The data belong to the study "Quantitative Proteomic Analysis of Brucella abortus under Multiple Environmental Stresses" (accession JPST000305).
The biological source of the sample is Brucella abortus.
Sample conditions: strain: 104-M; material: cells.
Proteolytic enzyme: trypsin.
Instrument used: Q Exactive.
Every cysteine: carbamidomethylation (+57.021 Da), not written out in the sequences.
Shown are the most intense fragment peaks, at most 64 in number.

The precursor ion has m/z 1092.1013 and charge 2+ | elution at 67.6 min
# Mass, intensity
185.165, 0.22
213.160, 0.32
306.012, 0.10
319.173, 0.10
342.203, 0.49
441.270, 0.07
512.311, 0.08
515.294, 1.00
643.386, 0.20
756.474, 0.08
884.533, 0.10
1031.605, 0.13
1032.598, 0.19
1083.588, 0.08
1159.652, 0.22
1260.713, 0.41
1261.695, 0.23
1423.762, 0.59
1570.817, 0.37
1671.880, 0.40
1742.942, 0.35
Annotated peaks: 319.173 (y3 +GSR), 515.294 (y5 +PV), 643.386 (y6 +K), 756.474 (y7 +L), 884.533 (y8 +Q), 1031.605 (y9 +F), 1159.652 (y10 +Q), 1260.713 (y11 +T), 1423.762 (y12 +Y), 1570.817 (y13 +F), 1671.880 (y14 +T), 1742.942 (y15 +A), 213.160 (b2 +VL), 342.203 (b3 +E), 441.270 (b4 +V), 512.311 (b5 +A), 185.165 (a2), 1083.588 (parent-NH3^2)
Peptide: VLEVATFYTQFQLKPVGSR [high, 99%]
Chemical formula: C102H159N25O28
Calculated monoisotopic mass: 2182.1786 Da
Precursor mass error: +4.3 ppm
Explained intensity: 91%
Bond coverage: 14 of 18
Source protein: NuoE, NADH dehydrogenase I, E subunit (nuoE, Q57DU7)
Taxon: Brucella abortus